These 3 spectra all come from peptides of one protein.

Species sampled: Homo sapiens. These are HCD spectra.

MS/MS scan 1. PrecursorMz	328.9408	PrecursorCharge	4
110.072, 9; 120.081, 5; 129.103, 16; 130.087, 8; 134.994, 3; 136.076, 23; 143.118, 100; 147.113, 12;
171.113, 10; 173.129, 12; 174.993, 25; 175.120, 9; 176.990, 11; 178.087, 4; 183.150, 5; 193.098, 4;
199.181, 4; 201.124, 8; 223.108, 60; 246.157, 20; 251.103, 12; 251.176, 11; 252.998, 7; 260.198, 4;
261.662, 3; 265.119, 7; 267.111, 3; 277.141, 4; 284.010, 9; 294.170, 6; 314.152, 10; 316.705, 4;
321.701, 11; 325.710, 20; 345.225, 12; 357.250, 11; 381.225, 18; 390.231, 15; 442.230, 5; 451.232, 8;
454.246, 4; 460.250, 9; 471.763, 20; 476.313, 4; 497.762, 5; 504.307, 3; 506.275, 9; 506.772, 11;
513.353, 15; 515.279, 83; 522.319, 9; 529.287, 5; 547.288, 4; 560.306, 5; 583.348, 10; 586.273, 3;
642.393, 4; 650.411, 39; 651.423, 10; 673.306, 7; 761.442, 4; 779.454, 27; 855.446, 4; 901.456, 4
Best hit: GILSYEHRPLK [99%]
What each peak is:
147.11: y1
260.20: y2
357.25: y3
513.35: y4
650.41: y5
325.71: y5(2+)
779.45: y6
390.23: y6(2+)
471.76: y7(2+)
515.28: y8(2+)
171.11: b2
129.10: y1-H2O
130.09: y1-NH3
761.44: y6-H2O
381.23: y6-H2O(2+)
506.28: y8-H2O(2+)
143.12: a2
173.13: internal LS-CO
201.12: internal LS
223.11: internal SY-CO
251.10: internal SY
267.11: internal EH
294.17: internal HR
504.31: internal HRPL
586.27: internal YEHR
110.07: immonium H
136.08: immonium Y
506.77: y8-H2O(2+) 13C

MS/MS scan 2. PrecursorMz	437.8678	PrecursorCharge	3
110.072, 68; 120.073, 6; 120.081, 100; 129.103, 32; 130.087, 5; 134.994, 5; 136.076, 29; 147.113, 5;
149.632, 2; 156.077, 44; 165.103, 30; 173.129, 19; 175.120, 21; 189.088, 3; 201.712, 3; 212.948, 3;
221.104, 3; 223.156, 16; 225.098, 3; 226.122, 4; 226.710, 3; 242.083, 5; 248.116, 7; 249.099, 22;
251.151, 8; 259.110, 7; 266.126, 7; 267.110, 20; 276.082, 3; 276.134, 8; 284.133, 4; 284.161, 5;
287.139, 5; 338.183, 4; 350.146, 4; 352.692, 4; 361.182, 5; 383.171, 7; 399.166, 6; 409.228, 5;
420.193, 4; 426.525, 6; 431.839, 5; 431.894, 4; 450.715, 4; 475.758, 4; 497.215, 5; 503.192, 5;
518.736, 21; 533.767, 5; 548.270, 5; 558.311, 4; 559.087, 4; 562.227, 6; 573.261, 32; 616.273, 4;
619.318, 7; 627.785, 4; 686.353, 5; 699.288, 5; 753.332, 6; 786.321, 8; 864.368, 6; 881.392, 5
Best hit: FQHLSHYDQH [99%]
What each peak is:
156.08: y1
284.13: y2
399.17: y3
562.23: y4
699.29: y5
350.15: y5(2+)
786.32: y6
518.74: y8(2+)
276.13: b2
266.13: y2-H2O
267.11: y2-NH3
881.39: y7-H2O
259.11: b2-NH3
223.16: internal HL-CO
225.10: internal SH
251.15: internal HL
338.18: internal HLS
503.19: internal SHYD
110.07: immonium H
120.08: immonium F
136.08: immonium Y

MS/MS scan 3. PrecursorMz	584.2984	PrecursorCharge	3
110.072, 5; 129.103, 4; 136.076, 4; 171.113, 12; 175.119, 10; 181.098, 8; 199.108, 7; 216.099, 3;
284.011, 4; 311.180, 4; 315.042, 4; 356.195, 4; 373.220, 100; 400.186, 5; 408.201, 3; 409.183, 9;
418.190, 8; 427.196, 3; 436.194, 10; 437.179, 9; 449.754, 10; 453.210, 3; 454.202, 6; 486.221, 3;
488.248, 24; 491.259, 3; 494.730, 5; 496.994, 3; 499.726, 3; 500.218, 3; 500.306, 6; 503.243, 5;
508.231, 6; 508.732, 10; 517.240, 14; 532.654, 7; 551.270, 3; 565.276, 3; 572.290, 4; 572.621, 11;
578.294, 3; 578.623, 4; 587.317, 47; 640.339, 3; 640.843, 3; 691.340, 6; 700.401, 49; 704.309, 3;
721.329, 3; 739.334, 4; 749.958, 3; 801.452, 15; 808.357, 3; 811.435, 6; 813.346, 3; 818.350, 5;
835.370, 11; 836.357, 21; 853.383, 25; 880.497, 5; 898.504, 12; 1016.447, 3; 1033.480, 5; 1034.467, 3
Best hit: QSTHPSTNPTLVDPTR [99%]
What each peak is:
175.12: y1
373.22: y3
488.25: y4
587.32: y5
700.40: y6
801.45: y7
898.50: y8
449.75: y8(2+)
216.10: b2
454.20: b4
739.33: b7
853.38: b8
427.20: b8(2+)
356.20: y3-NH3
880.50: y8-H2O
640.34: y12-H2O(2+)
436.19: b4-H2O
437.18: b4-NH3
721.33: b7-H2O
835.37: b8-H2O
836.36: b8-NH3
418.19: b8-H2O(2+)
1033.48: b10-H2O
1034.47: b10-NH3
517.24: b10-H2O(2+)
578.29: precursor-H2O(3+)
578.62: precursor-NH3(3+)
171.11: internal PT-CO
181.10: internal PT-H2O
199.11: internal PT
400.19: internal PSTN
110.07: immonium H
640.84: y12-H2O(2+) 13C

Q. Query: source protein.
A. Mediator of RNA polymerase II transcription subunit 12 (MED12, Q93074).